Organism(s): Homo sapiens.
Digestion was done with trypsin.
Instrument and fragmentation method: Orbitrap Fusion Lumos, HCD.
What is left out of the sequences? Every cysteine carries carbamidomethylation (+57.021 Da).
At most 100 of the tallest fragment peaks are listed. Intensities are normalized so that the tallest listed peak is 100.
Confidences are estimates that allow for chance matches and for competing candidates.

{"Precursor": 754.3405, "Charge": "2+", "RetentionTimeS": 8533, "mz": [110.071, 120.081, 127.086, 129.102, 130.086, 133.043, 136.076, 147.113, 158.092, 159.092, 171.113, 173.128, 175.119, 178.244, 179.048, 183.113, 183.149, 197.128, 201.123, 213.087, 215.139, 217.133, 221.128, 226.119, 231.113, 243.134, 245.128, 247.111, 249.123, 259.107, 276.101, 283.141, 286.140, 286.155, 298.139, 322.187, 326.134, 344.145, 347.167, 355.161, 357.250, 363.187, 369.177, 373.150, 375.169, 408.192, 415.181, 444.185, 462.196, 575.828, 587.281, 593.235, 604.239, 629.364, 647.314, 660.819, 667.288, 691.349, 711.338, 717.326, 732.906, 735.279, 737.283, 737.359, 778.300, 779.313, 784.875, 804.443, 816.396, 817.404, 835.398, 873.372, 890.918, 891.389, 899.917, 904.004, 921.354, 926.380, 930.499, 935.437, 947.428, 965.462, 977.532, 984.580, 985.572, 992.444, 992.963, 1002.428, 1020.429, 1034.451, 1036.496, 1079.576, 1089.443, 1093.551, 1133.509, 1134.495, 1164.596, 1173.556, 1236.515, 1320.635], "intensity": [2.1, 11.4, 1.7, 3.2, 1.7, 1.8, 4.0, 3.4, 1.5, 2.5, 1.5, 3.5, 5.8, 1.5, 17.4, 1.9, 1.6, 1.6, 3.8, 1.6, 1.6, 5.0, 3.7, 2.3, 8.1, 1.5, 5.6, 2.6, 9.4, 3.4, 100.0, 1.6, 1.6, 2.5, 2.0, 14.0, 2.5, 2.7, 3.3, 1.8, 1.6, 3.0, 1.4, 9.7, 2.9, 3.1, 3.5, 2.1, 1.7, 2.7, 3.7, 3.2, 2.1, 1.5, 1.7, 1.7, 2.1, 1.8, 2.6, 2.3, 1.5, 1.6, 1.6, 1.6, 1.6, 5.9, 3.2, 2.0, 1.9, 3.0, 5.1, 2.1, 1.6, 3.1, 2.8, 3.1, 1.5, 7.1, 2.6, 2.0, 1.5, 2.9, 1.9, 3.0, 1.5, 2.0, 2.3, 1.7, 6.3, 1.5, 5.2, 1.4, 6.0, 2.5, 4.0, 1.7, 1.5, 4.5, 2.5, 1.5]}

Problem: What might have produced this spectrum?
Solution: VWMCGGSLEIVPC
Probability correct: 0.99

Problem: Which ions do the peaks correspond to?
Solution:
m/z 276.101: y2
m/z 179.048: y1
m/z 1020.429: b9
m/z 1133.509: b10
m/z 891.389: b8
m/z 375.169: y3
m/z 286.155: b2
m/z 159.092: Imm-W
m/z 873.372: b8-H2O
m/z 133.043: Imm-C(cam)
m/z 778.300: b7

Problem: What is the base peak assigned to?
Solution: The peak at m/z 276.101 is y2: the last 2 residues (PC), charge 1+.

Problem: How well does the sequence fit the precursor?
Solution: Compared with the calculated m/z (754.3407), the error amounts to -0.3 ppm.

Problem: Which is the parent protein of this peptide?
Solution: Polypeptide N-acetylgalactosaminyltransferase 14 (GALNT14, Q96FL9), residues 316 to 328; the same sequence is also encoded elsewhere (other genes: 1).